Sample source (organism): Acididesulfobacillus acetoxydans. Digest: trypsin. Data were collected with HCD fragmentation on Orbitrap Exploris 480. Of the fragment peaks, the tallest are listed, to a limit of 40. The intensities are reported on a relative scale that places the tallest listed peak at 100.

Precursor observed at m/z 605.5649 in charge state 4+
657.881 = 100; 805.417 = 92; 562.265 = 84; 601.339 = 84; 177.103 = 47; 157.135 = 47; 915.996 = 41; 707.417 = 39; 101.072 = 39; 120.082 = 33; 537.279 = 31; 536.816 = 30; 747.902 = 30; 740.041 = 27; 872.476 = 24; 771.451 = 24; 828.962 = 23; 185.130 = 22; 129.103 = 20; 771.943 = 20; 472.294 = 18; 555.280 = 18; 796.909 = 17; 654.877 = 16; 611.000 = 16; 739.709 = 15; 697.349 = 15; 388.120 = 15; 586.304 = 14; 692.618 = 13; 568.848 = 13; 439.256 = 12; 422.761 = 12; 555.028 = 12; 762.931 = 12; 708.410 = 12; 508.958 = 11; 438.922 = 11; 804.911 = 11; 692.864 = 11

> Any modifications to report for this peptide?
Yes, modified as follows: oxidation on M5.

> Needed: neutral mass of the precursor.
2418.230 Da, from (m/z − 1.00728) × 4.

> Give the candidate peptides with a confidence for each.
ALQEM[Oxidation]SSDQVIEEVKASGLRGR (confidence 99%)

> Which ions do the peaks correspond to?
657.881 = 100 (y12++); 805.417 = 92 (?); 562.265 = 84 (?); 601.339 = 84 (y11++); 177.103 = 47 (?); 157.135 = 47 (a2); 915.996 = 41 (y17++); 707.417 = 39 (y13++); 101.072 = 39 (Q immonium); 120.082 = 33 (?); 537.279 = 31 (?); 536.816 = 30 (y10++); 747.902 = 30 (?); 740.041 = 27 (?); 872.476 = 24 (y16++); 771.451 = 24 (y14++); 828.962 = 23 (y15++); 185.130 = 22 (b2); 129.103 = 20 (?); 771.943 = 20 (?); 472.294 = 18 (y9++); 555.280 = 18 (?); 796.909 = 17 (?); 654.877 = 16 (?); 611.000 = 16 (y17+++); 739.709 = 15 (?); 697.349 = 15 (?); 388.120 = 15 (?); 586.304 = 14 (?); 692.618 = 13 (?); 568.848 = 13 (?); 439.256 = 12 (y12+++ M+1); 422.761 = 12 (y8++); 555.028 = 12 (?); 762.931 = 12 (y14-NH3++); 708.410 = 12 (?); 508.958 = 11 (?); 438.922 = 11 (y12+++); 804.911 = 11 (?); 692.864 = 11 (?)